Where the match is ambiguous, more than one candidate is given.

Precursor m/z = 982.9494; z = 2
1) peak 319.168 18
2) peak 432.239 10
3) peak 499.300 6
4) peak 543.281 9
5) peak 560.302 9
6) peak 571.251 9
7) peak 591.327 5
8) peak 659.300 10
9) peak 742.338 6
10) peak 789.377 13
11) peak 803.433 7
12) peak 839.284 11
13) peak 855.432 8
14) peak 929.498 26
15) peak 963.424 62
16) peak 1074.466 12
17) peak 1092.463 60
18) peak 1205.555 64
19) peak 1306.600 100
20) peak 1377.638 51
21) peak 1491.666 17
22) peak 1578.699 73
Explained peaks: 432.239 y4; 543.281 y5-NH3; 560.302 y5; 659.300 b7; 742.338 b8-H2O; 789.377 y8; 855.432 b9-H2O; 963.424 y9; 1074.466 y10-H2O; 1092.463 y10; 1205.555 y11; 1306.600 y12; 1377.638 y13; 1491.666 y14; 1578.699 y15
Proposed peptides:
* SGIESNATLEC[+71.0371]GGDQIGDK (prob. 0.90)
Molecular formula: C78H129N23O34S
Error: +2.5 ppm
Matched intensity: 86%
Bond coverage: 10 of 18

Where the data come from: The sample derives from Arabidopsis thaliana. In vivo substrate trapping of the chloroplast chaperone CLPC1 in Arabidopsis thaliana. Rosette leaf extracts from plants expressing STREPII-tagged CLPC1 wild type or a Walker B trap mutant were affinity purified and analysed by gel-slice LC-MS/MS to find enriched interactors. Digestion: trypsin. Recorded on Q Exactive.